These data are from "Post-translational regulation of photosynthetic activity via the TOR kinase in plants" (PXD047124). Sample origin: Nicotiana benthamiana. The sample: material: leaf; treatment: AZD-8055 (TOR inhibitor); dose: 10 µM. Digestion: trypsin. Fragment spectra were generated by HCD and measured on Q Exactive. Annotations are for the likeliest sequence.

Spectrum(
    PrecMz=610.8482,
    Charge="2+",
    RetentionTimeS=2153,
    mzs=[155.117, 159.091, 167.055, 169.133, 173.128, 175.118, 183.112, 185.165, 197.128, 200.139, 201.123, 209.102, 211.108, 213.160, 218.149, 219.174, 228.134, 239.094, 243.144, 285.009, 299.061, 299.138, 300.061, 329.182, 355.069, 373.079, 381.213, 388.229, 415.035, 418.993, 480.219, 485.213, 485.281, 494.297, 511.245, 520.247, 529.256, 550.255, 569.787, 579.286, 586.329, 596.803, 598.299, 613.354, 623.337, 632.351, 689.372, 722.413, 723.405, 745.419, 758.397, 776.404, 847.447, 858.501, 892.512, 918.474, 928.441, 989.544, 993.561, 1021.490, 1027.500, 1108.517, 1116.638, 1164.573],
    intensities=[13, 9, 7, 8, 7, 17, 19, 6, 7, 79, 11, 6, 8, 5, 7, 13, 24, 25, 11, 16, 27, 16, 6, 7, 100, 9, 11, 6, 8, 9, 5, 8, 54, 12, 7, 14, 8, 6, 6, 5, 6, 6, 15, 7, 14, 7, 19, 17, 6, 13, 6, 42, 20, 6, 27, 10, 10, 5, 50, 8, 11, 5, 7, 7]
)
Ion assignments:
y2	218.15
y3	381.21
y4	494.30
y5	623.34
y6	722.41
y8	892.51
y9	993.56
b2	228.13
b3	329.18
y2-NH3	201.12
b2-NH3	211.11
a2	200.14
Candidate: NLTGLVELYAK
Assignment confidence: 99%
Next best: -
PTMs: none
Elemental formula: C56H93N13O17
Calculated mass: 1219.6812 Da
Mass error: +0.5 ppm
Bonds covered: 7 of 10
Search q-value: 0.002